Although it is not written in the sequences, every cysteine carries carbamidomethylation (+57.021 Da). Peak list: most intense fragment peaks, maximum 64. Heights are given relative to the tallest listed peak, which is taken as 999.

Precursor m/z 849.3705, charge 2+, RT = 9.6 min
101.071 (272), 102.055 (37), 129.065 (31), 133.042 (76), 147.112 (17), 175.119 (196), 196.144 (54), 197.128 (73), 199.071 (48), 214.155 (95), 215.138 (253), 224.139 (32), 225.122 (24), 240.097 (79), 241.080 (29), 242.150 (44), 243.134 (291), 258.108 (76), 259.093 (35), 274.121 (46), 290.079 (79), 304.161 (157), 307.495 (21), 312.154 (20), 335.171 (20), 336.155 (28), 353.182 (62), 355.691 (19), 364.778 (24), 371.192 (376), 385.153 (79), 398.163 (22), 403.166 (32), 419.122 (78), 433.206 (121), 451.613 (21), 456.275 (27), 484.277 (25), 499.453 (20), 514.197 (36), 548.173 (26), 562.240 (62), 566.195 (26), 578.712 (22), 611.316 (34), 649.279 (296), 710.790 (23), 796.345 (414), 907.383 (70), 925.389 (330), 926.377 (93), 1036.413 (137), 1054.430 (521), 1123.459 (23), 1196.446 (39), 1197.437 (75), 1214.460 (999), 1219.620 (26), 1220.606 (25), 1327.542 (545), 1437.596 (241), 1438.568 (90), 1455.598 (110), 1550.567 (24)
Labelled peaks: 175.119 [y(1)], 304.161 [y(2)], 433.206 [y(3)], 562.240 [y(4)], 649.279 [y(5)], 796.345 [y(6)], 925.389 [y(7)], 1054.430 [y(8)], 1214.460 [y(9)], 1327.542 [y(10)], 1455.598 [y(11)], 243.134 [b(2)], 371.192 [b(3)], 484.277 [b(4)], 907.383 [y(7)-H2O], 1036.413 [y(8)-H2O], 1196.446 [y(9)-H2O], 1197.437 [y(9)-NH3], 1437.596 [y(11)-H2O], 1438.568 [y(11)-NH3], 225.122 [b(2)-H2O], 353.182 [b(3)-H2O], 215.138 [a(2)], 214.155 [int QL-CO], 240.097 [int EQ-H2O], 241.080 [int EE-H2O], 242.150 [int QL], 258.108 [int EQ], 259.093 [int EE], 274.121 [int LC], 290.079 [int CE], 385.153 [int LCE-H2O], 403.166 [int LCE], 419.122 [int CEE], 101.071 [imm. Q], 102.055 [imm. E], 133.042 [imm. C(cam)]
Peptide call: LEQLCEEFSEEER (confidence 0.99)
PTMs: only the fixed ones; Share of listed intensity explained: 89%; Precursor neutral mass: 1696.726 Da

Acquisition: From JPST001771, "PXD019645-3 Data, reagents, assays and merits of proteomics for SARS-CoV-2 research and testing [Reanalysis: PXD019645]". Recorded for this sample: material: cells. Digestion was done with trypsin. Instrument for these spectra: Orbitrap Fusion Lumos.